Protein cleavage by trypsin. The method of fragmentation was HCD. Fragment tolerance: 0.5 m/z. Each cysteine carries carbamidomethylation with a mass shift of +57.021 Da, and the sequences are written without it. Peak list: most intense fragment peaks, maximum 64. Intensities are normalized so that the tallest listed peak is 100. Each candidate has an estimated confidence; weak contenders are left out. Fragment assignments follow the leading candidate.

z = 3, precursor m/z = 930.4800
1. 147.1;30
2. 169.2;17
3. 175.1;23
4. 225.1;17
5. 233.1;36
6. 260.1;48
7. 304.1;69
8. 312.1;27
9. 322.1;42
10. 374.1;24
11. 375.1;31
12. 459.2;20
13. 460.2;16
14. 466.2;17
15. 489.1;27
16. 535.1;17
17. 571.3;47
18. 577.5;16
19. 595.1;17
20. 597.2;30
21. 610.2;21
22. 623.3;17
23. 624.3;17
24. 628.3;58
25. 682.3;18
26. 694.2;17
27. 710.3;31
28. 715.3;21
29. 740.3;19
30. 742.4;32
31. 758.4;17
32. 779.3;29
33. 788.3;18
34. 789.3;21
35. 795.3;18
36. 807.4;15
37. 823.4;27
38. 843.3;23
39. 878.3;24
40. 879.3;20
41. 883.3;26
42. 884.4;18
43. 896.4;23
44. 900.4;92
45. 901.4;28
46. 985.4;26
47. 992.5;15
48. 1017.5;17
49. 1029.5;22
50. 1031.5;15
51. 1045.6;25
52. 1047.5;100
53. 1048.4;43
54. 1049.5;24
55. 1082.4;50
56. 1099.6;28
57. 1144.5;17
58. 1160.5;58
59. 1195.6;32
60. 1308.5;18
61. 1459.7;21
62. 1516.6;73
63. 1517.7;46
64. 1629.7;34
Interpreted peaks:
mz,ion
147.1,y1
175.1,b2
260.1,y2
304.1,b3-18
322.1,b3
375.1,y3
571.3,y5
595.1,b5 or y17^3
610.2,y6-18
628.3,y6
694.2,b6
742.4,y7
779.3,a7
789.3,b7-18
795.3,y15^2
807.4,b7
823.4,y16^2 or y23^3
843.3,y8
900.4,y9
901.4,y9 13C
1029.5,y10-18
1047.5,y10
1048.4,y10 13C
1144.5,b10
1160.5,y11
1308.5,y24^2
1459.7,y14
1516.6,b14
1517.7,b14 13C
1629.7,b15
Shortlist: {"SSFICVLLSHGEEGIIFGTNGPVDLK": 0.99}
Calculated mass: 2788.4106 Da
Precursor error: +2.7 ppm
Backbone bonds with an ion: 18 of 25
Observed mass: 2788.418 Da